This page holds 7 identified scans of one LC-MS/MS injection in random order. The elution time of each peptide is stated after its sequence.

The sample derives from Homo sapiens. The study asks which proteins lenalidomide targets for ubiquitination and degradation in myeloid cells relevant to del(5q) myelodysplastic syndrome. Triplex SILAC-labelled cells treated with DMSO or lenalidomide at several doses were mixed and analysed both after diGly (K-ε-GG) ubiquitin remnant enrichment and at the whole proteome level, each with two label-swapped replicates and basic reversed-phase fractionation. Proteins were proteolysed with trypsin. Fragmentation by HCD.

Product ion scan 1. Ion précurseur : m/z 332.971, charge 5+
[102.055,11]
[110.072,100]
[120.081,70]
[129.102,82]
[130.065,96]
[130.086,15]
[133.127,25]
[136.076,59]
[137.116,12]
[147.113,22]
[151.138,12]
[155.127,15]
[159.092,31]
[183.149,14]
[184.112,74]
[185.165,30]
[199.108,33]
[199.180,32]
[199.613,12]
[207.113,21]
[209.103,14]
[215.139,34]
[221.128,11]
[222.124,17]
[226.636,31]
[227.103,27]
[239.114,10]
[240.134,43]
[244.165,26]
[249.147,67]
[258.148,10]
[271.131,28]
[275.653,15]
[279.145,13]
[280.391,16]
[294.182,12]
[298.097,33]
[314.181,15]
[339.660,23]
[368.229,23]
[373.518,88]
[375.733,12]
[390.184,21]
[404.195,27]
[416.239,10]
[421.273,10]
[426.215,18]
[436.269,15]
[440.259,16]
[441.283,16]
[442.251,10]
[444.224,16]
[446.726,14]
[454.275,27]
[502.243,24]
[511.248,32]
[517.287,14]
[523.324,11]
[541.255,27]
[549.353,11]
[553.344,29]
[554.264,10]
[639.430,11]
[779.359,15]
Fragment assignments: y1+ +K (147.113), y2+ +P (244.165), y3+ +C[Carbamidomethyl] (404.195), y4+ +H (541.255), y4++ (271.131), y5++ +H (339.660), y6+ +T (779.359), y6++ (390.184), y7++ +I (446.726), y8++ +E (511.248), y9+++ +P (373.518), b2+ +EK (258.148), b3+ +W (444.224), y1-H2O+ (129.102), y1-NH3+ (130.086), y8-H2O++ (502.243), b2-H2O+ (240.134), b3-H2O+ (426.215), a1+ (102.055), immonium H (110.072), immonium W (159.092)
Peptide matches:
1) EKWVPEITHHC[Carbamidomethyl]PK 0.99
Elution time: 27.8 minutes

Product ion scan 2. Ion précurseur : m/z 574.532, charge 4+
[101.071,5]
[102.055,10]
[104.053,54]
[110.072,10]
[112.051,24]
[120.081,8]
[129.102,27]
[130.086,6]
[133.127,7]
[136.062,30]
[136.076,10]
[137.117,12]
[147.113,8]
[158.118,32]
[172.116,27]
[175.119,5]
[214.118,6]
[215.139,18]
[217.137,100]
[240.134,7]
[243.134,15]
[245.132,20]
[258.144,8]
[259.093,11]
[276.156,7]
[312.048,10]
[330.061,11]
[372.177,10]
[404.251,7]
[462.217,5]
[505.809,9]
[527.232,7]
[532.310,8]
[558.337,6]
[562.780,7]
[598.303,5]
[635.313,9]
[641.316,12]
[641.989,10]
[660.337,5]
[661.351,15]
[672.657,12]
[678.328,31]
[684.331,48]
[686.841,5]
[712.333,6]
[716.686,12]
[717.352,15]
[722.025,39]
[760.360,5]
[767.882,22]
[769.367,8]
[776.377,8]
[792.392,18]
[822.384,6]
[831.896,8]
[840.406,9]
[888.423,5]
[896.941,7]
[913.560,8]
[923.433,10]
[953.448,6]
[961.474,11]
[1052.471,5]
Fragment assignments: y1+ +K (147.113), y2+ +E (276.156), y3+ +K (404.251), y4+ +Q (532.310), y5+ +E (661.351), y6+ +M (792.392), y7+ +M (923.433), y7++ (462.217), y8+ +E (1052.471), y11++ +KNE (712.333), y12++ +K (776.377), y13++ +Q (840.406), y14++ +I (896.941), y14+++ (598.303), y15++ +E (961.474), y15+++ (641.316), y16+++ +E (684.331), y17+++ +L (722.025), b2+ +ML (245.132), b11++ (686.841), y1-H2O+ (129.102), y1-NH3+ (130.086), y2-H2O+ (258.144), y13-NH3++ (831.896), b11-NH3++ (678.328), a2+ (217.137), int. LE-CO (215.139), int. LE (243.134), int. EE (259.093), int. LEE (372.177), immonium Q (101.071), immonium E (102.055), immonium M (104.053)
Peptide matches:
1) MLEEIQKKNEEMMEQKEK 0.99
Elution time: 35.8 minutes

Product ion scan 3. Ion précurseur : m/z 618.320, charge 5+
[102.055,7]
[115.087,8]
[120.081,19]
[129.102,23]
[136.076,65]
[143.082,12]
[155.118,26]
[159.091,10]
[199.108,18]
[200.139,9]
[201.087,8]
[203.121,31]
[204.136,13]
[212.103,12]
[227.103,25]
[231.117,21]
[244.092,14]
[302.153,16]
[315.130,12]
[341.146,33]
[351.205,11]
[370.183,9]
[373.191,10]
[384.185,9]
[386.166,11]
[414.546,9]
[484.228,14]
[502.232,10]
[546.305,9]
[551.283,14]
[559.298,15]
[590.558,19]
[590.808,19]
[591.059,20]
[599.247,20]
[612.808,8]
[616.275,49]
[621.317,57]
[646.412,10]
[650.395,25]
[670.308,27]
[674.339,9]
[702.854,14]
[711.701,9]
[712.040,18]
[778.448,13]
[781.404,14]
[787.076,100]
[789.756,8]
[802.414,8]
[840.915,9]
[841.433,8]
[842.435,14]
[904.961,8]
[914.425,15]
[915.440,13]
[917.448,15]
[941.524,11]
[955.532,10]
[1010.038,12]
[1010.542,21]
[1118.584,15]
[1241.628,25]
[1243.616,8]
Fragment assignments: y2+ +GK (204.136), y3+ +F (351.205), y5+ +HA (559.298), y7+ +KD (802.414), y8+ +D (917.448), y11+ +PNI (1241.628), y11++ (621.317), y11+++ (414.546), y12++ +Y (702.854), y14++ +YL (840.915), y15++ +K (904.961), y17++ +PL (1010.038), y18+++ +N (711.701), y20+++ +PE (787.076), b2+ +VM (231.117), b3+ +A (302.153), b4+ +A (373.191), b5+ +E (502.232), b6+ +N (616.275), b15++ (842.435), y1-H2O+ (129.102), y11-NH3++ (612.808), b5-H2O+ (484.228), b6-NH3+ (599.247), a2+ (203.121), int. AA-CO (115.087), int. AA (143.082), int. PE-CO (199.108), int. AE (201.087), int. NP (212.103), int. PE (227.103), int. EN (244.092), int. AEN (315.130), int. PEN (341.146), int. AAEN (386.166), int. PENPL (551.283), int. PLKYLY (778.448), immonium E (102.055), immonium F (120.081), immonium Y (136.076), y18+++ isotope (712.040), y17++ isotope (1010.542)
Peptide matches:
1) VMAAENIPENPLKYLYPNIDKDHAFGK 0.99
Elution time: 78.0 minutes

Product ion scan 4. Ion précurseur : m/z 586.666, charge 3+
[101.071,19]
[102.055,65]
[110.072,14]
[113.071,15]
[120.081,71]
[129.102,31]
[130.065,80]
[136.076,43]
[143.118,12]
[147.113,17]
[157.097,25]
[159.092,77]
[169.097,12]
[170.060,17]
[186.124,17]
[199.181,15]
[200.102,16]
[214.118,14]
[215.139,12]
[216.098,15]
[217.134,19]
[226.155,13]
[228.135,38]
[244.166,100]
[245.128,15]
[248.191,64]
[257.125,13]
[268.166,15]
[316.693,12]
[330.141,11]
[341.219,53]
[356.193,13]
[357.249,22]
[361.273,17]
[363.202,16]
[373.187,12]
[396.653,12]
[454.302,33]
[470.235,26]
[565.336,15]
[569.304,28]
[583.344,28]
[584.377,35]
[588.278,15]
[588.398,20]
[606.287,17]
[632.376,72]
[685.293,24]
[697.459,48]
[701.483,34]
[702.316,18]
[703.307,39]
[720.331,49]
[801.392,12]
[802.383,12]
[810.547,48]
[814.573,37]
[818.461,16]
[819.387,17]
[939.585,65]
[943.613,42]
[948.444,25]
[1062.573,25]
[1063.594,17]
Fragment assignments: y1+ +K (147.113), y2+ +P (244.166), y3+ +L (357.249), y5+ +NL (584.377), y6+ +L (697.459), y7+ +L (810.547), y8+ +E (939.585), b2+ +VG (157.097), b6+ (606.287), b7+ +N (720.331), b9+ +VE (948.444), y2-H2O+ (226.155), b4-H2O+ (373.187), b6-H2O+ (588.278), b7-H2O+ (702.316), b7-NH3+ (703.307), b8-H2O+ (801.392), a2+ (129.102), int. NV-CO (186.124), int. NV (214.118), int. SQ (216.098), int. LN (228.135), int. SQN (330.141), int. LLN (341.219), int. LLNL (454.302), immonium Q (101.071), immonium E (102.055), immonium F (120.081)
Peptide matches:
1) VGSFSQNVELLNLLPK 0.99
Elution time: 92.4 minutes

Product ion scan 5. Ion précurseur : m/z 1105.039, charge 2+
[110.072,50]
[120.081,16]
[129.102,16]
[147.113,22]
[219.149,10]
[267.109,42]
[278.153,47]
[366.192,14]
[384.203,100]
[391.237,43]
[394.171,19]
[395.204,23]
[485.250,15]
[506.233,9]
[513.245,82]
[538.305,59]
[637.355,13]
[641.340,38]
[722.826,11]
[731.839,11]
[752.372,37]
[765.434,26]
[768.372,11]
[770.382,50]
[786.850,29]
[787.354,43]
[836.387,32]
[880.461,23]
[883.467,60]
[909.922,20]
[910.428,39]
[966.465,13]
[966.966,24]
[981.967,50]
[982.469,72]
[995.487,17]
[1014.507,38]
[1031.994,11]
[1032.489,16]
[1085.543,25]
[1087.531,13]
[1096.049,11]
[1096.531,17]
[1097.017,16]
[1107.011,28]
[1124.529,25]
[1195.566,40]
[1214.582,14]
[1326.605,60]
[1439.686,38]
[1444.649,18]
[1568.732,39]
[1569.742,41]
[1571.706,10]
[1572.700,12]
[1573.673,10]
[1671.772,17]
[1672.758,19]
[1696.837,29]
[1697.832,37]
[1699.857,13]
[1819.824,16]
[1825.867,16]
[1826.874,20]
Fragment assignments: y1+ +K (147.113), y2+ +M (278.153), y3+ +L (391.237), y4+ +F (538.305), y6+ +QV (765.434), y7+ +D (880.461), y8+ +D (995.487), y9+ +E (1124.529), y10+ +A (1195.566), y11+ +M (1326.605), y12+ +I (1439.686), y13+ +E (1568.732), y14+ +K (1696.837), y15+ +E (1825.867), y16++ +H (981.967), b3+ +FVH (384.203), b4+ +E (513.245), b5+ +K (641.340), b6+ +E (770.382), b7+ +I (883.467), b8+ +M (1014.507), b9+ +A (1085.543), b10+ +E (1214.582), b12+ +DD (1444.649), b12++ (722.826), b13+ +Q (1572.700), b13++ (786.850), b14+ +V (1671.772), b14++ (836.387), b15++ +F (909.922), b16++ +L (966.465), y1-H2O+ (129.102), b3-H2O+ (366.192), b6-H2O+ (752.372), a2+ (219.149), a4+ (485.250), precursor-NH3++ (1096.531), int. HE (267.109), int. HEK (395.204), immonium H (110.072), immonium F (120.081), b13++ isotope (787.354), b15++ isotope (910.428), b16++ isotope (966.966), y16++ isotope (982.469), y13+ isotope (1569.742), y14+ isotope (1697.832), y15+ isotope (1826.874)
Peptide matches:
1) FVHEKEIMAEDDQVFLMK 0.99
Elution time: 59.5 minutes

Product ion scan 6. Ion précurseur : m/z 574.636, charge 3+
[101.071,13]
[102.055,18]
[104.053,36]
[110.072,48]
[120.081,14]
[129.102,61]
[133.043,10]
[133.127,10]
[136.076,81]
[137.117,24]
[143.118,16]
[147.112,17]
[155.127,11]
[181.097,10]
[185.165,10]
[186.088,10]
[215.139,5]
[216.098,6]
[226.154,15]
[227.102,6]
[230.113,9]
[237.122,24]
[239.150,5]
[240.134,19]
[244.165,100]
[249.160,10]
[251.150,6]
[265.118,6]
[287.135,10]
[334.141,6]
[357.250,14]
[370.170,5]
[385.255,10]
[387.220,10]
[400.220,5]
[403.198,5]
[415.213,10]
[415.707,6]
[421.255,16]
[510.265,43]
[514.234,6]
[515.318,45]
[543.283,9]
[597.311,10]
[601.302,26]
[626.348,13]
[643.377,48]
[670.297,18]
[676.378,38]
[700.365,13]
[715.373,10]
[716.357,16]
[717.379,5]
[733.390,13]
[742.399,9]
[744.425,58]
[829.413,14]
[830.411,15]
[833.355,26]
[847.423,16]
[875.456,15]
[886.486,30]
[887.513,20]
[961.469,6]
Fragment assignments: y1+ +K (147.112), y2+ +P (244.165), y3+ +L (357.250), y5+ +SA (515.318), y6+ +Q (643.377), y7+ +T (744.425), b6+ (733.390), b7+ +N (847.423), y1-H2O+ (129.102), y2-H2O+ (226.154), y5-H2O++ (249.160), y6-NH3+ (626.348), b2-H2O+ (239.150), b2-NH3+ (240.134), b2-H2O++ (120.081), b3-NH3+ (403.198), b6-H2O+ (715.373), b6-NH3+ (716.357), b7-H2O+ (829.413), b7-NH3+ (830.411), b7-H2O++ (415.213), b7-NH3++ (415.707), a1+ (101.071), int. AN (186.088), int. QS (216.098), int. TQ (230.113), int. QSA (287.135), int. QSAL (400.220), immonium E (102.055), immonium M (104.053), immonium Y (136.076)
Peptide matches:
1) QKYLEANMTQSALPK 0.99
Elution time: 42.7 minutes

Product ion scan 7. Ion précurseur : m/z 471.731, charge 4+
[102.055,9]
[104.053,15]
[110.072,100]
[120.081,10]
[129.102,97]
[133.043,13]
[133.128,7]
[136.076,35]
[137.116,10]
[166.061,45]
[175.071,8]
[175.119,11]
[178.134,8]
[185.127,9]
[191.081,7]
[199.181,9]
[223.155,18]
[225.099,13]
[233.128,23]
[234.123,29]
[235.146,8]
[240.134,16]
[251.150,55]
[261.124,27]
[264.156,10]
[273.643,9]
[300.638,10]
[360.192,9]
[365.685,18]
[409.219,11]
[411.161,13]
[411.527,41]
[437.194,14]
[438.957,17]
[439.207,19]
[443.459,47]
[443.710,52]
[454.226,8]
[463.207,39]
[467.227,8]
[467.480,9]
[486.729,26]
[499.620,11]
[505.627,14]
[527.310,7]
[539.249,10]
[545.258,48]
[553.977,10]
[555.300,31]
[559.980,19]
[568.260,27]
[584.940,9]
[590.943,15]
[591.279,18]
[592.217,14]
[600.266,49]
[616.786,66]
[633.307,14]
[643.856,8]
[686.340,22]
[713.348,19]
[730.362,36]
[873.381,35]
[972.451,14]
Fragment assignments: y1+ +R (175.119), y3+ +C[Carbamidomethyl]Q (463.207), y4+ +H (600.266), y4++ (300.638), y5+ +I (713.348), y6+ +C[Carbamidomethyl] (873.381), y6++ (437.194), y7+ +V (972.451), y7++ (486.729), y8++ +Y (568.260), y9++ +P (616.786), y9+++ (411.527), y10+++ +K (454.226), y13+++ +SGE (545.258), y14+++ +H (590.943), y14++++ (443.459), b2+ +IH (251.150), a2+ (223.155), precursor-H2O++++ (467.227), int. HS (225.099), int. PY-CO (233.128), int. PY (261.124), int. PYV (360.192), int. HSGE (411.161), immonium E (102.055), immonium H (110.072), immonium C(cam) (133.043), immonium Y (136.076), y14++++ isotope (443.710), precursor-H2O++++ isotope (467.480), y14+++ isotope (591.279)
Peptide matches:
1) IHSGEKPYVC[Carbamidomethyl]IHC[Carbamidomethyl]QR 0.99
Probable co-eluting peptide: QRNGVMPSHFSR (3+), giving y3+ (409.219), b5+ (555.300), y5+ (633.307), b6+ (686.340), y6+ (730.362)
Elution time: 22.2 minutes